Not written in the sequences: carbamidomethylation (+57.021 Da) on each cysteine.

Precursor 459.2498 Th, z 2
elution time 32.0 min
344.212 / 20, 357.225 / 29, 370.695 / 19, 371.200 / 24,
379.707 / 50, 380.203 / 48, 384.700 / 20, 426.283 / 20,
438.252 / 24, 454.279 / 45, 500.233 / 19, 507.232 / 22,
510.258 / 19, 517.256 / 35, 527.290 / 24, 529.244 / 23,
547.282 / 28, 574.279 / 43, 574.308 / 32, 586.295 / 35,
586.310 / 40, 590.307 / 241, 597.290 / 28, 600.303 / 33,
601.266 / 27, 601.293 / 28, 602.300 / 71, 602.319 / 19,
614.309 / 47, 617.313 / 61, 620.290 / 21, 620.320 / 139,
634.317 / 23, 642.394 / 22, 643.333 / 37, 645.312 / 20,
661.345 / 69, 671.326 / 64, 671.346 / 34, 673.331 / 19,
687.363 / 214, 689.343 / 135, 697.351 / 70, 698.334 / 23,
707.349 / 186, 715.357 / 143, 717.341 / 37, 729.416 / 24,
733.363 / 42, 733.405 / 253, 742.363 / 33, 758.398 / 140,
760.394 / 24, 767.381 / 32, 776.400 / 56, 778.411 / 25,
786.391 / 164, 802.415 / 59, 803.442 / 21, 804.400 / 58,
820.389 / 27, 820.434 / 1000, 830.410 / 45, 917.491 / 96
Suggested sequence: PSLRCTAL (secure)
Modified residues: only the fixed ones; Monoisotopic mass: 916.4800 Da; Mass error: +5.5 ppm; Cleavages seen: 7 of 7; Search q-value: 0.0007; Precursor neutral mass: 916.485 Da; Order not shown by the fragments: none
Annotated peaks: 357.225 [internal SLR], 384.700 [b7-H2O(2+)], 426.283 [a4], 454.279 [b4], 517.256 [internal SLRC], 586.310 [a5], 614.309 [b5], 620.320 [y5], 687.363 [a6], 697.351 [b6-H2O], 698.334 [b6-NH3], 715.357 [b6], 733.405 [y6], 758.398 [a7], 786.391 [b7], 820.434 [y7], 917.491 [precursor]

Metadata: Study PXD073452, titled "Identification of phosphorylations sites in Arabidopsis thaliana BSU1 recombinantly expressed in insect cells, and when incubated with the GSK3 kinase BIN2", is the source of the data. The analysed material came from Arabidopsis thaliana. Enzyme used for proteolysis: chymotrypsin.